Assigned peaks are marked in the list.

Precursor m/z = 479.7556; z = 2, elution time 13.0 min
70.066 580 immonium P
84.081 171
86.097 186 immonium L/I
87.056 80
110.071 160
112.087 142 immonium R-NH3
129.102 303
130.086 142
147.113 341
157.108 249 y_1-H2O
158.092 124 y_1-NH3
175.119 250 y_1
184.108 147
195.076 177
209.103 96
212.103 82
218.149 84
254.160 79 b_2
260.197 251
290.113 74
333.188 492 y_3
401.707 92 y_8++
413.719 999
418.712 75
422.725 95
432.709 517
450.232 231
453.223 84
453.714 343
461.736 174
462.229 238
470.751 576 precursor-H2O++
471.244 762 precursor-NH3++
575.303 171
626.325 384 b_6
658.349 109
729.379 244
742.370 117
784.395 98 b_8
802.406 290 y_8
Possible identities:
1. RPGLSDASR, probability 0.95
Monoisotopic mass: 957.4992 Da; Mass error: -2.7 ppm; Matched intensity: 44%; Order not shown by the fragments: G3-D6, A7-S8

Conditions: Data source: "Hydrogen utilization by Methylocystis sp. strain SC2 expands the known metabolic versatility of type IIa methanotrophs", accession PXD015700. Sample: Methylocystis hydrogenophila. The study tests whether the type IIa methanotroph Methylocystis sp. strain SC2 can use hydrogen together with methane to raise biomass and protein yield. Cultures were grown at different CH4/O2 ratios with or without added H2, and their proteomes were compared by label-free proteomics. Sample conditions: strain: SC2; material: cells. Protein digestion was performed with trypsin. The measurements were made on Q Exactive.